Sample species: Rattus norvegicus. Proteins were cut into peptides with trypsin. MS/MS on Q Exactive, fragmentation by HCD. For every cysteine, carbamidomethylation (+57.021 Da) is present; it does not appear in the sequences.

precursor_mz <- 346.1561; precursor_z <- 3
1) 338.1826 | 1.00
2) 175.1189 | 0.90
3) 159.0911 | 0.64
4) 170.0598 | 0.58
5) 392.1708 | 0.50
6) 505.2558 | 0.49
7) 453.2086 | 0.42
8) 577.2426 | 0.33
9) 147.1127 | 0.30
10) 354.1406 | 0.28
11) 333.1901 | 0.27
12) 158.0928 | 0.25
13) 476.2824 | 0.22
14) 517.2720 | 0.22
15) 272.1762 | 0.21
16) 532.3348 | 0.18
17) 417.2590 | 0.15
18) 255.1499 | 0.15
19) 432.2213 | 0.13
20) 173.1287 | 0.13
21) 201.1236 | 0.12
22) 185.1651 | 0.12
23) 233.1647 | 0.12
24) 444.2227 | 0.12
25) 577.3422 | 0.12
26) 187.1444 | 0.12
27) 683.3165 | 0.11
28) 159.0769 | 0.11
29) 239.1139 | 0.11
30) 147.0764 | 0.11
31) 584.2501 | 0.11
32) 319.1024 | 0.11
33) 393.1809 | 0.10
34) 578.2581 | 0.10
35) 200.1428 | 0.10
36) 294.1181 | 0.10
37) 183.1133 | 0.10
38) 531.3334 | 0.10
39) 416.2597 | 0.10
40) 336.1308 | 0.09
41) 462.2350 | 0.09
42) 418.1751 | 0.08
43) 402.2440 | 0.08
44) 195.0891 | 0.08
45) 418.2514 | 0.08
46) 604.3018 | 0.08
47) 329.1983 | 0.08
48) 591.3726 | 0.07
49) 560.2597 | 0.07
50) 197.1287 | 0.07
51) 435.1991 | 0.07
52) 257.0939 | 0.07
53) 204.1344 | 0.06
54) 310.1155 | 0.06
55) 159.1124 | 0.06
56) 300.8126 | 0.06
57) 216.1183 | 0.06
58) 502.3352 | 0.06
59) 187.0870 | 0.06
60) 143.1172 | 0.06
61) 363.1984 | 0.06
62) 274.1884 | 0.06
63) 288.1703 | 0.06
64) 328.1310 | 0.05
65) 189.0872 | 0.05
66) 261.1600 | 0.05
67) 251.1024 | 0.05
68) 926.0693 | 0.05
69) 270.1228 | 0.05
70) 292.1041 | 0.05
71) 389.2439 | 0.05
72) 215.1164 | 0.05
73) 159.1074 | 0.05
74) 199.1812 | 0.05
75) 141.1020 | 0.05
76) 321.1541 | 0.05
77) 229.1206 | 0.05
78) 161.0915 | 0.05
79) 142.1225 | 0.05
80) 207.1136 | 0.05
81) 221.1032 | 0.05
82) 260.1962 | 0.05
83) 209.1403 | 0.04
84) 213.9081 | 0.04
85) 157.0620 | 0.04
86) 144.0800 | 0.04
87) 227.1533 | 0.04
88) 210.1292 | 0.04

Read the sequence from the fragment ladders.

Precursor record: m/z 346.1561 | charge 3+ | neutral mass 1035.446 Da.

In the y series, reading runs from the C-terminus and begins at water plus a proton (19.018):
y1 175.1189: +156.1011 = R
y2 338.1826: +163.0637 = Y
y 683.3165: +345.1339 = an open gap
Last y ion to MH+: 353.14 = an open gap

b series from the N-terminal end, starting value H+ (1.007):
b 354.1406: +353.1333 = an open gap
b 453.2086: +99.0680 = V
b 584.2501: +131.0415 = M
Between the last b ion and the whole peptide (MH+ - H2O): 434.19 = an open gap

b 584.2501 plus y 338.1826 differs from the neutral mass plus two protons by 115.03 = D

Putting the steps together: <353.1333>VMDYR. This is not a full sequence.

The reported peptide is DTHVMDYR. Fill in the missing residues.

DTH weighs 353.134, for the gap of 353.1333.
The peptide's calculated mass is 1035.444 Da.

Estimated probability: 0.99
Marked peaks: y2 = 338.1826, y1 = 175.1189, b4 = 453.2086, b3 = 354.1406, y1-NH3 = 158.0928, y5 = 683.3165, b5 = 584.2501, b3-H2O = 336.1308, b4-H2O = 435.1991, a2 = 189.0872, y2-NH3 = 321.1541